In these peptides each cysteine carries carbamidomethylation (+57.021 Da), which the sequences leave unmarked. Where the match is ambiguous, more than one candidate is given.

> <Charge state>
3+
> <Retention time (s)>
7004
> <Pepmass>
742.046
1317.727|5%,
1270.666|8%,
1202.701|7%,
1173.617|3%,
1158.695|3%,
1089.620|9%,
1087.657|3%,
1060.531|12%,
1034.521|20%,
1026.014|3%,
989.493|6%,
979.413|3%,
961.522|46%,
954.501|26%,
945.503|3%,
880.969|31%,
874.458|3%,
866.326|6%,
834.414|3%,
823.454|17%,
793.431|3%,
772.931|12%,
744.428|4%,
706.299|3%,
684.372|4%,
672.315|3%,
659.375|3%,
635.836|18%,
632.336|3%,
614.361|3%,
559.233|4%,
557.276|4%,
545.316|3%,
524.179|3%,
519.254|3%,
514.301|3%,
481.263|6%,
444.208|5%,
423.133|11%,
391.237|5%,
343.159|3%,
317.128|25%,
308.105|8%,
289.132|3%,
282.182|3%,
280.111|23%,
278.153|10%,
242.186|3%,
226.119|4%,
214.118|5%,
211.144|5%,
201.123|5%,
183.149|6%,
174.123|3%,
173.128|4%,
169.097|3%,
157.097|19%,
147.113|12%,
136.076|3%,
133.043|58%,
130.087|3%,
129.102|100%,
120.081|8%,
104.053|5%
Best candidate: GVCFDTGGLDIKPAASMLLMK (0.99)
Modified residues: only the fixed ones | Matched intensity: 77% | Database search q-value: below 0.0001 | Measured neutral mass: 2223.116 Da | Residues the ladder does not order: G1-V2, G7-L9, P13-A14, A15-L18
Fragment matches:
104.053: M immonium
120.081: F immonium
129.102: a(2)
130.087: y(1)-NH3
133.043: C(cam) immonium
147.113: y(1)
157.097: b(2)
169.097: int. PA
242.186: int. IK
278.153: y(2)
280.111: int. CF-CO
289.132: a(3)
308.105: int. CF
317.128: b(3)
343.159: int. GGLD
391.237: y(3)
423.133: int. CFD
481.263: y(9)^2
524.179: int. CFDT
545.316: y(10)^2
672.315: b(13)-NH3^2
772.931: y(15)^2
793.431: y(7)
823.454: y(16)^2
880.969: y(17)^2
945.503: y(18)-H2O^2
954.501: y(18)^2
961.522: y(9)
1034.521: y(19)^2
1089.620: y(10)
1202.701: y(11)
1317.727: y(12)
Probably co-isolated: VNPLADWDLEAIK/2 at m/z 742.40, with b(2) 214.118, y(8) 989.493, y(9) 1060.531, y(10) 1173.617, y(11) 1270.666

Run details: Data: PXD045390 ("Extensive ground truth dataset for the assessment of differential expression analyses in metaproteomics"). Digested with trypsin. Spectra were recorded on Orbitrap Exploris 480 using HCD fragmentation.